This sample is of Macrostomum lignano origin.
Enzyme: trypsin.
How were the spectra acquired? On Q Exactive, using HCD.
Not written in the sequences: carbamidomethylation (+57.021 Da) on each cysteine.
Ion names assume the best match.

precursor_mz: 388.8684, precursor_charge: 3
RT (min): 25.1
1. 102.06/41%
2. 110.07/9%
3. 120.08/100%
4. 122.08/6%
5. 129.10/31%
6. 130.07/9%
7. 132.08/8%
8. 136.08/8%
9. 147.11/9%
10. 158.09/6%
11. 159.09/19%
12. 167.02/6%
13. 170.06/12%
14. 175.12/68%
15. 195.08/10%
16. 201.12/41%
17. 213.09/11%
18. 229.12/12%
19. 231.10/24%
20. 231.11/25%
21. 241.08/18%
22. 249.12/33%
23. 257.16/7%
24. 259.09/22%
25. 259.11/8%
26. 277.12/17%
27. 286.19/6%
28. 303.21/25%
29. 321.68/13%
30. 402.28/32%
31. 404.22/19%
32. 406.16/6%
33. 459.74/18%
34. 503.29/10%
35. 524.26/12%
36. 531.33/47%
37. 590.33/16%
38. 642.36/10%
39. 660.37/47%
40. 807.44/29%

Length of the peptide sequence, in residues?
A total of 9 residues.

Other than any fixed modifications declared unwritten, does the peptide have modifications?
Negative.

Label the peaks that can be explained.
175.12 y1 | 303.21 y2 | 402.28 y3 | 531.33 y4 | 660.37 y5 | 807.44 y6 | 404.22 y6(2+) | 229.12 b2 | 158.09 y1-NH3 | 286.19 y2-NH3 | 257.16 y4-H2O(2+) | 642.36 y5-H2O | 321.68 y5-H2O(2+) | 459.74 y7-H2O(2+) | 524.26 y8-H2O(2+) | 201.12 a2 | 231.10 int. EE-CO | 241.08 int. EE-H2O | 249.12 int. EF-CO | 259.09 int. EE | 259.11 int. EF-H2O | 277.12 int. EF | 406.16 int. EEF | 102.06 E immonium | 120.08 F immonium

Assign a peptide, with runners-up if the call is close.
  VEEFEEVKR - secure, 99%

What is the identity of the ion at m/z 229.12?
Identity of m/z 229.12: b2 - the first 2 residues (VE), charge 1+.

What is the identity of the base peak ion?
The annotation at m/z 120.08 is F immonium, which stands for the immonium ion of phenylalanine.

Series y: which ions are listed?
y1, y2, y3, y4, y5 and y6.